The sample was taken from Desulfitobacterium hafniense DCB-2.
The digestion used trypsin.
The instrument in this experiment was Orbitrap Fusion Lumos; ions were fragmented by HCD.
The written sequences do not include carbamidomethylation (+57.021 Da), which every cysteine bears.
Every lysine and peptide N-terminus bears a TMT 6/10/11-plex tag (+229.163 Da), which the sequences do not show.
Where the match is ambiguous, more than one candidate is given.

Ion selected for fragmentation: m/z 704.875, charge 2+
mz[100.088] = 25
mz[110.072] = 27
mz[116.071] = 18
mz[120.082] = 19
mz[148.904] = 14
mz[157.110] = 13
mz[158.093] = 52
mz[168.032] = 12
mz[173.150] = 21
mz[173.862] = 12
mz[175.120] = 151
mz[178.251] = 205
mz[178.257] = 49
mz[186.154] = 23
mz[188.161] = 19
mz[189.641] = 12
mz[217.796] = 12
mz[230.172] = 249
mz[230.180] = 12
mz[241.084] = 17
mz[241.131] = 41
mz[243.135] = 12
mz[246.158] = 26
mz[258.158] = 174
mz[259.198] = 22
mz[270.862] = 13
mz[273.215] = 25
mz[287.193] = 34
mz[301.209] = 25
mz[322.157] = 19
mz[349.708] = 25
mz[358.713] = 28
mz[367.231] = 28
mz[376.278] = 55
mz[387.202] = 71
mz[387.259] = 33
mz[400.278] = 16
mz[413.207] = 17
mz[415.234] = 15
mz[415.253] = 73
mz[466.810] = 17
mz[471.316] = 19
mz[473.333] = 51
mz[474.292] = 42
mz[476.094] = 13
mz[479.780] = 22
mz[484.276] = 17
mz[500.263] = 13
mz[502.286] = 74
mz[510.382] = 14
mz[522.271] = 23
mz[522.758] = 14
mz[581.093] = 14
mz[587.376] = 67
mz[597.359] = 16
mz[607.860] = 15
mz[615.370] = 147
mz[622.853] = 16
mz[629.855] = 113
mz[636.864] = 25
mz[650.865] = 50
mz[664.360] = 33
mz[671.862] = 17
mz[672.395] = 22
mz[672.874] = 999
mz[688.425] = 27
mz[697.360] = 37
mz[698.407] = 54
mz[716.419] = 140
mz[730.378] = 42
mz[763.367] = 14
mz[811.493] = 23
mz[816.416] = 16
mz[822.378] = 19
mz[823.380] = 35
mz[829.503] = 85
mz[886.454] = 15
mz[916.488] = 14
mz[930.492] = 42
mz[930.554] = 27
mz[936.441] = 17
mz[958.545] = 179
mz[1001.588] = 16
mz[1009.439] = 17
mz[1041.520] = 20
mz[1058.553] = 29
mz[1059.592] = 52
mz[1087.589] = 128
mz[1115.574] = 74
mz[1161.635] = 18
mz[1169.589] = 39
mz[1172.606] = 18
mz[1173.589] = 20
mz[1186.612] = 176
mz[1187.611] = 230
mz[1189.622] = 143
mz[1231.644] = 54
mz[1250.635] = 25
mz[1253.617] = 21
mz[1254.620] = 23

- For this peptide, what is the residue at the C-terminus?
  That is arginine (R).

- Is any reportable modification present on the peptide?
  Yes, the peptide bears oxidation on M9.

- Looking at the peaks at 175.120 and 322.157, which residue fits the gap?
  Here the gap is 147.037, a match for methionine (M) with oxidation with its residue mass of 147.035.

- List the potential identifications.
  {"GQSITLEEM[Oxidation]R": "99%"}

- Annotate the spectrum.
  672.874 → prec-CH4SO++
230.172 → whole tag
958.545 → b7
258.158 → y2-CH4SO
175.120 → y1
615.370 → b4
716.419 → b5
1087.589 → b8
829.503 → b6
502.286 → b3
415.253 → b2
387.202 → y3-CH4SO
587.376 → a4
698.407 → b5-H2O
158.093 → y1-NH3
1059.592 → a8
474.292 → a3
730.378 → y6-CH4SO
930.492 → y8-CH4SO
287.193 → b1
387.259 → a2
1058.553 → y9-CH4SO
930.554 → a7
688.425 → a5
811.493 → b6-H2O
259.198 → a1
322.157 → y2
484.276 → b3-H2O
597.359 → b4-H2O
157.110 → y1-H2O

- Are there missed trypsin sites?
  Missed cleavages: none.